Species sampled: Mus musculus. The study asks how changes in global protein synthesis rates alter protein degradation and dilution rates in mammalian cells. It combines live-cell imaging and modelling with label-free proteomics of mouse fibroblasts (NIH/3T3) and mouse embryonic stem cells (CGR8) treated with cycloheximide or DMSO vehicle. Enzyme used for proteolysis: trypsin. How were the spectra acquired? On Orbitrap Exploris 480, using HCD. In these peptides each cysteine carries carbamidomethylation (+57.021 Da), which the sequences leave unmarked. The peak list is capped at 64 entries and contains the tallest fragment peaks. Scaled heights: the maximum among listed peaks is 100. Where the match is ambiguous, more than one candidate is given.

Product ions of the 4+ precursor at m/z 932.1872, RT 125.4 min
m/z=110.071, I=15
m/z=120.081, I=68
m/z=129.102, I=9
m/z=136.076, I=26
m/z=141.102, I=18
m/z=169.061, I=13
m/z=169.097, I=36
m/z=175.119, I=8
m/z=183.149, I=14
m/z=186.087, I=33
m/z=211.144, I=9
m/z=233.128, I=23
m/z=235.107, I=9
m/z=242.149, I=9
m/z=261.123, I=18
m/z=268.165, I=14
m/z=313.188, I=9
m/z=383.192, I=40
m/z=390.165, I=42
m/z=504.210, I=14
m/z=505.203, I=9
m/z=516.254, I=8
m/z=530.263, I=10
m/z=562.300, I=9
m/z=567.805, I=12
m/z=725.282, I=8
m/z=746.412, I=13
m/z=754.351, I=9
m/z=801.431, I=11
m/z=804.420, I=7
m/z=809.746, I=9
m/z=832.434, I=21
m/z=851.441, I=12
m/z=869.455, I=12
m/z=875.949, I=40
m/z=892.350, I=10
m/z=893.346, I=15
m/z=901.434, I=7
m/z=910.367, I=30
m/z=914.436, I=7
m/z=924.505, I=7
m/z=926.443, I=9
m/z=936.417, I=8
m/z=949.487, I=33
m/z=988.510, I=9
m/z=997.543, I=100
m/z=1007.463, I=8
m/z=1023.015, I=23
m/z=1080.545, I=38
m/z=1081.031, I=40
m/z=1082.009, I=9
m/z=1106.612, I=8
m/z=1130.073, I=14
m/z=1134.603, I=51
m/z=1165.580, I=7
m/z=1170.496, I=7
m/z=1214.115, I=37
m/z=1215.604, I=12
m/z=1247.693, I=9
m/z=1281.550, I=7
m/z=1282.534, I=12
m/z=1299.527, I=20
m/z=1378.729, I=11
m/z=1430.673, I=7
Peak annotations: 801.431 [y7] | 997.543 [y9] | 1134.603 [y10] | 567.805 [y10 2+] | 1247.693 [y11] | 1378.729 [y12] | 746.412 [y13 2+] | 832.434 [y15 2+] | 875.949 [y16 2+] | 949.487 [y17 2+] | 1023.015 [y18 2+] | 1080.545 [y19 2+] | 1130.073 [y20 2+] | 1165.580 [y21 2+] | 1214.115 [y22 2+] | 809.746 [y22 3+] | 186.087 [b2] | 505.203 [b5] | 910.367 [b9] | 1170.496 [b11] | 1299.527 [b12] | 129.102 [y1-H2O] | 169.061 [b2-NH3] | 892.350 [b9-H2O] | 893.346 [b9-NH3] | 141.102 [int. PA-CO] | 169.097 [int. PA] | 233.128 [int. PY-CO] | 235.107 [int. FS] | 261.123 [int. PY] | 268.165 [int. PAV] | 383.192 [int. PAVD] | 390.165 [int. PYE] | 504.210 [int. NPYE] | 530.263 [int. PAVDF] | 110.071 [imm. H] | 120.081 [imm. F] | 136.076 [imm. Y]
Rank 1: GQFGDSGFNPYEPAVDFFSGDIMIHPVTNRPADK
Conf.: almost certain
Modified residues: none
Formula: C168H241N43O52S
Error: -1.6 ppm
Source protein: Ribosome biogenesis protein BOP1 (Bop1, P97452)